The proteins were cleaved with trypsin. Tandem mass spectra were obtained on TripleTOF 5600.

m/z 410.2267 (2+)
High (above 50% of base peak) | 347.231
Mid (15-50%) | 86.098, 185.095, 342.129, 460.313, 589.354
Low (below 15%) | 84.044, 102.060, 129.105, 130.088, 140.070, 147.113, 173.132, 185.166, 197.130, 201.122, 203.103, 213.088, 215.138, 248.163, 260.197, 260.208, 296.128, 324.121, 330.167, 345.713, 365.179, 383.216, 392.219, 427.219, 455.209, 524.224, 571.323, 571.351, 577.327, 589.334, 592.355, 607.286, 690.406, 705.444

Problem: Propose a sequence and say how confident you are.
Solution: ETEISLK
Posterior probability: 0.95
Also possible: ETELSLK (confidence 0.05)
The I/L forms fit the peaks equally well.

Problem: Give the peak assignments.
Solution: 84.044 E-H2O immonium | 86.098 L/I immonium | 130.088 y1-NH3+ | 147.113 y1+ | 201.122 int(IS) | 203.103 a2+ | 213.088 b2-H2O+ | 260.197 y2+ | 330.167 int(EIS) | 342.129 b3-H2O+ | 347.231 y3+ | 455.209 b4-H2O+ | 460.313 y4+ | 571.351 y5-H2O+ | 589.354 y5+ | 690.406 y6+

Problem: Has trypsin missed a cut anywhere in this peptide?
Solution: Zero missed sites.